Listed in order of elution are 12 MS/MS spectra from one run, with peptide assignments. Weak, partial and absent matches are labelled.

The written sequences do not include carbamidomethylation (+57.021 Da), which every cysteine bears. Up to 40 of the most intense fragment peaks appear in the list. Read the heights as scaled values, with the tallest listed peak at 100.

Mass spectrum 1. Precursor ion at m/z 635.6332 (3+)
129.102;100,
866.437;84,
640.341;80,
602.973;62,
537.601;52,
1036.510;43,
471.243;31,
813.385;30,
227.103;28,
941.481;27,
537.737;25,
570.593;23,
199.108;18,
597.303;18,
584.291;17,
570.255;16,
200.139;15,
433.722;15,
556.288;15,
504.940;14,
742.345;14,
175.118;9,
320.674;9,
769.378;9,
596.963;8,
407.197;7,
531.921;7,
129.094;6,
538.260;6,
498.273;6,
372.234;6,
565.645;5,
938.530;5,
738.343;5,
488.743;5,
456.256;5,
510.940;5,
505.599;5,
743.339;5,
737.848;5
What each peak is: {"y1 +R": 175.118, "y4 +PSP": 456.256, "y6 +PS": 640.341, "y6++": 320.674, "y7 +E": 769.378, "y8 +P": 866.437, "y8++": 433.722, "b3 +RSK": 372.234, "b5-H3PO4": 556.288, "b7-H3PO4": 742.345, "b8-H3PO4": 813.385, "b8-H3PO4++": 407.197, "b9-H3PO4": 941.481, "b9-H3PO4++": 471.243, "b11-H3PO4++": 584.291, "precursor-H3PO4+++": 602.973, "internal PE-CO": 199.108, "internal AK": 200.139, "internal PE": 227.103}
Proposed peptide: RSKS[Phospho]DGEAKPEPSPSPR 0.90; alternatively RS[Phospho]KSDGEAKPEPSPSPR 0.10
The fragments leave the site open.

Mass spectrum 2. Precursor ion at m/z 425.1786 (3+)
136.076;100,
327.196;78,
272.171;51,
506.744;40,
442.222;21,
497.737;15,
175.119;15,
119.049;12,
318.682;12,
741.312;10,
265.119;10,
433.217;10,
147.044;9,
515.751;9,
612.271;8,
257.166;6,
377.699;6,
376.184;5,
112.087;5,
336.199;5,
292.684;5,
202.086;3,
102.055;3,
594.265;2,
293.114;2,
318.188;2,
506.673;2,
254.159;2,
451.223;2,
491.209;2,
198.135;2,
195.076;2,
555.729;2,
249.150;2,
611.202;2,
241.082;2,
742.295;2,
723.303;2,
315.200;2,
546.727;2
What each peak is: {"y1 +R": 175.119, "y2 +P": 272.171, "y7++": 491.209, "y8++ +E": 555.729, "b2 +YE": 293.114, "y2-H2O": 254.159, "y4-H3PO4++": 249.150, "y6-H3PO4++": 377.699, "y7-H3PO4++": 442.222, "y8-H3PO4++": 506.744, "y8-H2O++": 546.727, "a2": 265.119, "Imm-E": 102.055, "Imm-R-NH3": 112.087, "Imm-Y": 136.076}
Proposed peptide: YEEQERS[Phospho]PR 0.99

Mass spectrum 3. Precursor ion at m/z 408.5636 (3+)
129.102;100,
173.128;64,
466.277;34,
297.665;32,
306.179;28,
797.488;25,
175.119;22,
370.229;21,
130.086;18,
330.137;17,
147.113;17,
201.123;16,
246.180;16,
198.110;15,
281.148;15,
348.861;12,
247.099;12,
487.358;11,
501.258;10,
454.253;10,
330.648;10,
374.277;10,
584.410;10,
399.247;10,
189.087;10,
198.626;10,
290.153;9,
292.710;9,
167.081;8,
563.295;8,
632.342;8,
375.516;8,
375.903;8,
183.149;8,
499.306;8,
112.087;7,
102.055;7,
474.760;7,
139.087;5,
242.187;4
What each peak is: {"y1 +K": 147.113, "y2 +V": 246.180, "y3 +K": 374.277, "y4 +L": 487.358, "y5 +P": 584.410, "y5++": 292.710, "y1-H2O": 129.102, "y1-NH3": 130.086, "y8-H3PO4": 797.488, "y8-H3PO4++": 399.247, "y10-H3PO4++": 499.306, "precursor-H3PO4+++": 375.903}
Proposed peptide: KSLSGS[Phospho]PLKVK 0.80; alternatively KSLS[Phospho]GSPLKVK 0.15
The fragments leave the site open.

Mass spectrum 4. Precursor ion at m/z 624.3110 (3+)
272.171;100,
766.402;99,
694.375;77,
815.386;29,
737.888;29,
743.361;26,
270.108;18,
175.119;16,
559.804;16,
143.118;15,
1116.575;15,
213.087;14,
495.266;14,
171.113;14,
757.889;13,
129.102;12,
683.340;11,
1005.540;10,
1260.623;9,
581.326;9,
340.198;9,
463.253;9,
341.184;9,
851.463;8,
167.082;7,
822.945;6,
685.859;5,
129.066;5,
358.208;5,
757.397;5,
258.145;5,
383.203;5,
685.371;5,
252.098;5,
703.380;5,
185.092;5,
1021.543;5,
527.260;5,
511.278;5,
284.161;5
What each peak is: {"y1 +R": 175.119, "y2 +P": 272.171, "y13++": 743.361, "y15++ +GS": 815.386, "b2 +AG": 129.066, "y5-H3PO4": 495.266, "y7-H3PO4": 683.340, "y10-H3PO4": 1005.540, "y11-H3PO4++": 581.326, "y13-H3PO4++": 694.375, "y14-H3PO4++": 737.888, "y15-H3PO4++": 766.402, "y16-H3PO4++": 822.945, "y17-H3PO4++": 851.463, "internal GL-CO": 143.118, "internal SP-H2O": 167.082, "internal GL": 171.113, "internal SP": 185.092, "internal LGS": 258.145, "internal PER": 383.203}
Proposed peptide: AGLGSPERPPKTSPGS[Phospho]PR 0.95

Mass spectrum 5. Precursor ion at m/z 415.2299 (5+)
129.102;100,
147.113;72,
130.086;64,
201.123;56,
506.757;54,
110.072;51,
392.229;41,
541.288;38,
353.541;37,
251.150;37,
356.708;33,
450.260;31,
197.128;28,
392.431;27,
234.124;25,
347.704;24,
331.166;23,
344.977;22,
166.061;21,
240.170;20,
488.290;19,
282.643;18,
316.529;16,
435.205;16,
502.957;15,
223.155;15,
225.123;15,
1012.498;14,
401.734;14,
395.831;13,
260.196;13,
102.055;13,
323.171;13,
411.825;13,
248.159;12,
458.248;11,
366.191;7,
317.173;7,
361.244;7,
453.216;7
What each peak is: {"y1 +K": 147.113, "y2 +T": 248.159, "y3 +I": 361.244, "y7++": 401.734, "y8++ +P": 450.260, "b2++ +KK": 129.102, "y1-NH3": 130.086, "b2-NH3": 240.170, "b9-NH3++": 488.290, "precursor-NH3^5": 411.825}
Proposed peptide: KKPNATRPVT[Phospho]PPRGMITK 0.75; alternatively KKPNAT[Phospho]RPVTPPRGMITK 0.15
The fragments leave the site open.

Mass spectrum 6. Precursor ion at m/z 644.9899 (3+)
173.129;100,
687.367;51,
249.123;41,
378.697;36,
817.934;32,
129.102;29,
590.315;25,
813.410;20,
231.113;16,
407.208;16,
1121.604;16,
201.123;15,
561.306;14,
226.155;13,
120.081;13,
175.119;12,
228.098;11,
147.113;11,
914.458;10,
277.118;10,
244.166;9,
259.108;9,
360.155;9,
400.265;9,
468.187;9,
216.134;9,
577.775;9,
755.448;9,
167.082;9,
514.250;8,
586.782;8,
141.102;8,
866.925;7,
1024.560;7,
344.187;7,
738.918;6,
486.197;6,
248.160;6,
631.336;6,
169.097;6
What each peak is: {"y1 +R": 175.119, "y3 +PK": 400.265, "y6 +LQN": 755.448, "y9 +PGD": 1024.560, "y10 +P": 1121.604, "y10++": 561.306, "y16++": 866.925, "b2 +SI": 201.123, "y12-H3PO4++": 631.336, "y16-H3PO4++": 817.934, "y17-H2O++": 914.458, "a2": 173.129}
Proposed peptide: SISASKAS[Phospho]PPGDLQNPKR 0.85

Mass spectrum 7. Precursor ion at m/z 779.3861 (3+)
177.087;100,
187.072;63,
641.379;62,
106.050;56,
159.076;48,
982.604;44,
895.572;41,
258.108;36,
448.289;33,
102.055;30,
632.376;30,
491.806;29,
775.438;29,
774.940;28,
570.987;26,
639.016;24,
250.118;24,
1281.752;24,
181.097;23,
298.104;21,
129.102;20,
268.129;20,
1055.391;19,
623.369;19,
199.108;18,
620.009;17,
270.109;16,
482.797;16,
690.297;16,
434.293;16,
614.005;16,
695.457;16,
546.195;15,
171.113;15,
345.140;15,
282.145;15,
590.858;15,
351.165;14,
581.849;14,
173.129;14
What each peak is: {"y1 +S": 106.050, "y2 +A": 177.087, "y7": 690.297, "y10 +PTS[Phospho]": 1055.391, "b6": 695.457, "b8 +TV": 895.572, "b8++": 448.289, "b9 +S": 982.604, "b9++": 491.806, "b11++ +PT": 590.858, "b12 +T": 1281.752, "b12++": 641.379, "y2-H2O": 159.076, "y4-H2O": 345.140, "b9-H2O++": 482.797, "b11-H2O++": 581.849, "b12-H2O++": 632.376, "b15-H3PO4++": 774.940, "internal PT-CO": 171.113, "internal PT-H2O": 181.097, "internal EG": 187.072, "internal PT": 199.108, "internal GEA": 258.108, "Imm-E": 102.055, "b15-H3PO4++ isotope": 775.438}
Proposed peptide: ITRKPVTVSPTTPTS[Phospho]PTEGEAS 0.80; alternatively ITRKPVTVSPTTPT[Phospho]SPTEGEAS 0.10
The fragments leave the site open.

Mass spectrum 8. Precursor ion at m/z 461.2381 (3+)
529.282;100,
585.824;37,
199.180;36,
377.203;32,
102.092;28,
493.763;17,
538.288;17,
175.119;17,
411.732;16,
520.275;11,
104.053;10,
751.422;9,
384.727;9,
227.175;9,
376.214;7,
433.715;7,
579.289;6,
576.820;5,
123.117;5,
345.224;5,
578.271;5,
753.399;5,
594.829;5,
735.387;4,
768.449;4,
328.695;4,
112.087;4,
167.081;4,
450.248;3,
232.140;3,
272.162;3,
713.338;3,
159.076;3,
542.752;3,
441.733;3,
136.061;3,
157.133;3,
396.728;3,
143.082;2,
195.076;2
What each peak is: {"y1 +R": 175.119, "y2 +G": 232.140, "y3 +I": 345.224, "y7++": 433.715, "y9++ +SM": 542.752, "y10++ +A": 578.271, "b2 +IL": 227.175, "y7-H3PO4": 768.449, "y7-H3PO4++": 384.727, "y8-H3PO4++": 450.248, "y9-H3PO4++": 493.763, "y10-H3PO4++": 529.282, "y11-H3PO4++": 585.824, "a2": 199.180, "internal AS": 159.076, "internal LAS": 272.162, "Imm-M": 104.053, "Imm-R-NH3": 112.087}
Proposed peptide: ILASMPS[Phospho]RTIGR 0.70; alternatively ILASMPSRT[Phospho]IGR 0.30
The fragments leave the site open.

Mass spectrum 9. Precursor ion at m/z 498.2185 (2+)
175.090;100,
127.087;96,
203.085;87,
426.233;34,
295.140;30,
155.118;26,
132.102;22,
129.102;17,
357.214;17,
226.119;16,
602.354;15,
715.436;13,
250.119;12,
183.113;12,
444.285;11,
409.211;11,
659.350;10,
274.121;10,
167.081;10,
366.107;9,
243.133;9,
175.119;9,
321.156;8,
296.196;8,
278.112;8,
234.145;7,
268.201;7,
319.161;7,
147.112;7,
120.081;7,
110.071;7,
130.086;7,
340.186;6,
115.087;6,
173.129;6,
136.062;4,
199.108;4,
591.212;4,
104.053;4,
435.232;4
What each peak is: {"y1 +I": 132.102, "y3 +PQ": 357.214, "b2 +AM": 203.085, "b3 +A": 274.121, "y2-NH3": 243.133, "y3-NH3": 340.186, "y4-H3PO4": 426.233, "a2": 175.090, "internal PT": 199.108, "internal PQ": 226.119, "internal PTS[Phospho]": 366.107, "Imm-M": 104.053}
Proposed peptide: AMAPTS[Phospho]PQI 0.90; alternatively AMAPT[Phospho]SPQI 0.05
The fragments leave the site open.

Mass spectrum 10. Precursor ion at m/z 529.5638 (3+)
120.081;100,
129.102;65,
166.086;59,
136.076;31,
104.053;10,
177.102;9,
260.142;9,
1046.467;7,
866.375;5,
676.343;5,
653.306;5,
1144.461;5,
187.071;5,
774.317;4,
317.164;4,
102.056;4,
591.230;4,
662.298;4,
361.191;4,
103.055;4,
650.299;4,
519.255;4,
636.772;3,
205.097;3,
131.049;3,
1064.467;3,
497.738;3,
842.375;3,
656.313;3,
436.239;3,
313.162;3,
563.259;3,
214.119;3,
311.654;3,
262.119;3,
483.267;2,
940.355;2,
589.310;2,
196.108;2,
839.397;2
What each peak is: {"y1 +F": 166.086, "y6": 774.317, "b2 +MK": 260.142, "b3 +G": 317.164, "b6 +FGE": 650.299, "y5-H3PO4": 589.310, "y6-H3PO4": 676.343, "y7-H3PO4": 839.397, "b10-H3PO4++": 563.259, "internal GF-CO": 177.102, "internal GE": 187.071, "internal GF": 205.097, "internal GFG": 262.119, "Imm-E": 102.056, "Imm-M": 104.053, "Imm-F": 120.081, "Imm-Y": 136.076}
Proposed peptide: MKGFGEYSRS[Phospho]PTF 0.95

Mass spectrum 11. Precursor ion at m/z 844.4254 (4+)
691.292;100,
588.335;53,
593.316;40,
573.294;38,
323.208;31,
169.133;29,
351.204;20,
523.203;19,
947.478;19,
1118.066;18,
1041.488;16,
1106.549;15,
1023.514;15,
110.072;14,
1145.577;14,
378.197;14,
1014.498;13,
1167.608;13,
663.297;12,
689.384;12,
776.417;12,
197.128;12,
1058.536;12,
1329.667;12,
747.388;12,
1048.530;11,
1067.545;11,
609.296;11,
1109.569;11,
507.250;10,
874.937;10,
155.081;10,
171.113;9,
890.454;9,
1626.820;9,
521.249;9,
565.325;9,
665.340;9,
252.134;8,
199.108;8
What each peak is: {"y4": 378.197, "y6 +PL": 588.335, "y7 +T": 689.384, "y8 +S": 776.417, "y9 +N": 890.454, "y10 +G": 947.478, "y11 +T": 1048.530, "y12 +P": 1145.577, "y12++": 573.294, "y14 +PS": 1329.667, "y14++": 665.340, "y17 +PSL": 1626.820, "y22++": 1067.545, "y23++ +T": 1118.066, "y24++ +V": 1167.608, "b5": 523.203, "b7 +PA": 691.292, "b11": 1041.488, "b11++": 521.249, "b18++": 874.937, "b21++ +PSL": 1023.514, "y22-H2O++": 1058.536, "b7-H3PO4": 593.316, "b9-H3PO4": 747.388, "b21-H2O++": 1014.498, "b23-H2O++": 1106.549, "a7": 663.297, "internal GP": 155.081, "internal PV-CO": 169.133, "internal GL": 171.113, "internal PV": 197.128, "internal PT": 199.108, "internal PGP": 252.134, "internal PGPV": 351.204, "Imm-H": 110.072}
Proposed peptide: RAS[Phospho]AGPAPGPVVTAEGLHPSLPSPTGNSTPLGSSK 0.90

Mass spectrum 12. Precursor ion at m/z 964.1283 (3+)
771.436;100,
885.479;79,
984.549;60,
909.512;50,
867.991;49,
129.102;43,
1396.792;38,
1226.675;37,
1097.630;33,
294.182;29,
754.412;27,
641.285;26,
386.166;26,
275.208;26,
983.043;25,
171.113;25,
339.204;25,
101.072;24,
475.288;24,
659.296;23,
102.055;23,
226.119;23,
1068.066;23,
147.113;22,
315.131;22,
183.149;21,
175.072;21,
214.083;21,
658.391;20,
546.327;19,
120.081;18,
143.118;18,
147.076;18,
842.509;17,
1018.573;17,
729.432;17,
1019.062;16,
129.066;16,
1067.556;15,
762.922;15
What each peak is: {"y1 +K": 147.113, "y2 +K": 275.208, "y4 +AE": 475.288, "y5 +A": 546.327, "y7 +PQ": 771.436, "y8 +N": 885.479, "y9 +V": 984.549, "y10 +I": 1097.630, "y11 +E": 1226.675, "y13 +GL": 1396.792, "y14++ +Q": 762.922, "y16++ +PL": 867.991, "y19++ +AFT[Phospho]": 1067.556, "b2 +SS": 175.072, "y1-H2O": 129.102, "y7-NH3": 754.412, "y17-H3PO4++": 909.512, "y18-H3PO4++": 983.043, "b3-H2O": 214.083, "b4-H2O": 315.131, "b5-H2O": 386.166, "b8-H3PO4": 659.296, "a2": 147.076, "internal VA-CO": 143.118, "internal VA": 171.113, "internal PQ": 226.119, "internal PLQ": 339.204, "Imm-Q": 101.072, "Imm-E": 102.055, "Imm-F": 120.081, "y19++ isotope": 1068.066}
Proposed peptide: SSGTAS[Phospho]SVAFT[Phospho]PLQGLEIVNPQAAEKK 0.40; alternatively SSGTASS[Phospho]VAFT[Phospho]PLQGLEIVNPQAAEKK 0.35; alternatively SSGT[Phospho]ASSVAFT[Phospho]PLQGLEIVNPQAAEKK 0.15; alternatively SS[Phospho]GTASSVAFT[Phospho]PLQGLEIVNPQAAEKK 0.05
The fragments leave the site open.

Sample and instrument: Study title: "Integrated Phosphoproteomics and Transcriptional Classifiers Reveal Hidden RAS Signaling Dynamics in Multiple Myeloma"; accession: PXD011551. Biological source: Homo sapiens. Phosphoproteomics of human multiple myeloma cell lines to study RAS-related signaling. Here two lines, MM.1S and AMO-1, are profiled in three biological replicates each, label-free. Proteins were proteolysed with trypsin. Spectra were recorded on Q Exactive Plus using HCD fragmentation.